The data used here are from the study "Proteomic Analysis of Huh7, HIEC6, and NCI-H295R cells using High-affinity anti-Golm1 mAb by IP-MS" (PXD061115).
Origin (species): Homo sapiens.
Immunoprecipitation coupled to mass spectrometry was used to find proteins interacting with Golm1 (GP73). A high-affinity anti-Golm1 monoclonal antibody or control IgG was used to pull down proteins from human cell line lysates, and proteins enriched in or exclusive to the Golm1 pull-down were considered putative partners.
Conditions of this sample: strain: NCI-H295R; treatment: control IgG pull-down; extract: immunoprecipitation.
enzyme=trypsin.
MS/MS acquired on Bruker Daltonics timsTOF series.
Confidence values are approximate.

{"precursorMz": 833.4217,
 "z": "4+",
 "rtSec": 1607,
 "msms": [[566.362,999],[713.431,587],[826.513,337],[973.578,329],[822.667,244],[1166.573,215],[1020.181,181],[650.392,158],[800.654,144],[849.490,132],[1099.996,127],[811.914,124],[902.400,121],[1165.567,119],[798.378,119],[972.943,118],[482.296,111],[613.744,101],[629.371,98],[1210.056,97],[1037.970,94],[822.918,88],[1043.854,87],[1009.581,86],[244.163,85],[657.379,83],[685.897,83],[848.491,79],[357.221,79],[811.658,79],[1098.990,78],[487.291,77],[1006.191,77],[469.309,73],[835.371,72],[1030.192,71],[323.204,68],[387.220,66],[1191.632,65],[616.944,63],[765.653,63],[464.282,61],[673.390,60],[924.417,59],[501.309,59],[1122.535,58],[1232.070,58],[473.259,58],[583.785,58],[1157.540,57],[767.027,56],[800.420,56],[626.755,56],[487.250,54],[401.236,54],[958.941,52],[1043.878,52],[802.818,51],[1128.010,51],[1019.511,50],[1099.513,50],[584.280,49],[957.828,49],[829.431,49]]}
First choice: TVAPSTC[Carbamidomethyl]SKPTC[Carbamidomethyl]PPPELLGGPSVFIFPPKPK + an aluminium ion in place of three protons (+23.958 Da) (site open)
Estimated confidence: 0.40
Lower-ranked matches: none
Observed mass: 3329.658 Da
Identified fragments: 244.163 [y2] | 469.309 [y4] | 566.362 [y5] | 713.431 [y6] | 357.221 [y6^2+] | 826.513 [y7] | 973.578 [y8] | 487.291 [y8^2+] | 657.379 [y12^2+] | 685.897 [y13^2+] | 800.420 [y22^3+] | 924.417 [b17^2+] | 1037.970 [b20^2+] | 323.204 [int. PPK]